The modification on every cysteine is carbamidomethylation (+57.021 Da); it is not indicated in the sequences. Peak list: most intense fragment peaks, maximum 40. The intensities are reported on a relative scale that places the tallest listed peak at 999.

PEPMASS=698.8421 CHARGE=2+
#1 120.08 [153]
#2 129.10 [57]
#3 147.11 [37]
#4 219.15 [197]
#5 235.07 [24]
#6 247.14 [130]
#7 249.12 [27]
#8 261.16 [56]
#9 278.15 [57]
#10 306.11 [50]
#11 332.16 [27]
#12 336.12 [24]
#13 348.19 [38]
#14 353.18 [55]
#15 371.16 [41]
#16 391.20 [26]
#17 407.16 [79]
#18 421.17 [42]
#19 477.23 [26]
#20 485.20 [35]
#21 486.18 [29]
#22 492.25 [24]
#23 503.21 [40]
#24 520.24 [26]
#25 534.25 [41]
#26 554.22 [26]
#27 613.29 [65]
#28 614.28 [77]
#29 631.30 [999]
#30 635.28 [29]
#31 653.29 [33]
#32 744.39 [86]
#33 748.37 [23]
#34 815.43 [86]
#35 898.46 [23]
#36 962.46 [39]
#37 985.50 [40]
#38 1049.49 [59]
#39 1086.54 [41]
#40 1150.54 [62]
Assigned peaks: 147.11 y1, 261.16 y2, 477.23 y4, 534.25 y5, 631.30 y6, 744.39 y7, 815.43 y8, 962.46 y9, 1049.49 y10, 1150.54 y11, 247.14 b2, 348.19 b3, 653.29 b6, 129.10 y1-H2O, 613.29 y6-H2O, 614.28 y6-NH3, 898.46 y9-CH4SO, 985.50 y10-CH4SO, 1086.54 y11-CH4SO, 635.28 b6-H2O, 748.37 b7-H2O, 219.15 a2, 235.07 int SM[Oxidation], 249.12 int FT, 306.11 int SM[Oxidation]A, 332.16 int M[Oxidation]AI, 336.12 int TSM[Oxidation], 371.16 int PGSE, 407.16 int TSM[Oxidation]A, 485.20 int PGSEN, 120.08 imm(F)
Potential peptides: {"VFTSM[Oxidation]AIPGSENK": "secure, 99%"}
Molecular formula: C60H97N15O21S
Theoretical neutral mass: 1395.6704 Da
Matched intensity: 89%
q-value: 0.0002
Protein: Outer membrane protein (PBR_0330, D8DXY1)
Order not fixed by the main ion series: V1-F2, S10-E11

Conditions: Organism(s): Segatella baroniae B14. Sample conditions: strain: B14; material: cells; medium: M2-B. Proteins were proteolysed with trypsin. Peptides were fragmented with HCD and the spectra were recorded on Q Exactive HF.